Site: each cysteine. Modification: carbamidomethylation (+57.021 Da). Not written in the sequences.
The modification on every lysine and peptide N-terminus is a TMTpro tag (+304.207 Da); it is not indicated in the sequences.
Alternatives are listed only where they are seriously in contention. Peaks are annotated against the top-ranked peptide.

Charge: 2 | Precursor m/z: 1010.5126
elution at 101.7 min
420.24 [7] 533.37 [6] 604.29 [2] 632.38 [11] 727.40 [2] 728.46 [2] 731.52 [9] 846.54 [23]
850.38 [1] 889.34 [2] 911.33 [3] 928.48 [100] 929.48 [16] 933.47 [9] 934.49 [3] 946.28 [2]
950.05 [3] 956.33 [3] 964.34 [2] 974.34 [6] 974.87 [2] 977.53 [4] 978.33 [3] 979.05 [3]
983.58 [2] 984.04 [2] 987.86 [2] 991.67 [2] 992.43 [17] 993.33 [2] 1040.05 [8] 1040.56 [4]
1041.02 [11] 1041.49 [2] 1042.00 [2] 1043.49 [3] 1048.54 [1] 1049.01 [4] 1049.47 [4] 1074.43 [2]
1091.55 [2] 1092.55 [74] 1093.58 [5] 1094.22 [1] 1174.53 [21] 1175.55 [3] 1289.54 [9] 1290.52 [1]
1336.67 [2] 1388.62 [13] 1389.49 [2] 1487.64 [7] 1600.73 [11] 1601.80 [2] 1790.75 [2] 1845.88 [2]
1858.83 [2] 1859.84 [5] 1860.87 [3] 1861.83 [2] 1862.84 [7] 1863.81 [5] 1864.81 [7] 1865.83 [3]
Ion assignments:
928.48 y7
1043.49 y8
1174.53 y9
1289.54 y10
1388.62 y11
1487.64 y12
1600.73 y13
420.24 b1
533.37 b2
632.38 b3
731.52 b4
846.54 b5
977.53 b6
1092.55 b7
1336.67 b9
1845.88 b13
929.48 y7 isotope
1093.58 b7 isotope
1175.55 y9 isotope
1290.52 y10 isotope
1389.49 y11 isotope
1601.80 y13 isotope
Call: DLVVDMDPFFQAYR - 99%
Mods: only the fixed ones; Formula: C87[13C]7H139N19[15N]2O26S; Calculated mass: 2019.0096 Da; Precursor mass error: +0.5 ppm; Explained intensity: 68%; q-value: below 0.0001; Protein match: Fumarate reductase iron-sulfur subunit (KY5_4958c, A0A291QEN2); Residues: 122-135; Organism: Streptomyces formicae; Observed mass: 2019.011 Da; Order not fixed by the main ion series: P8-F9, F10-Y13

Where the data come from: Material from Streptomyces formicae was analysed. Recorded for this sample: material: whole-cell biomass; medium: SFM agar; time: 5 days growth. Protein digestion was performed with trypsin. How were the spectra acquired? On Orbitrap Eclipse, using CID. Fragment m/z values are accurate only to about 0.5.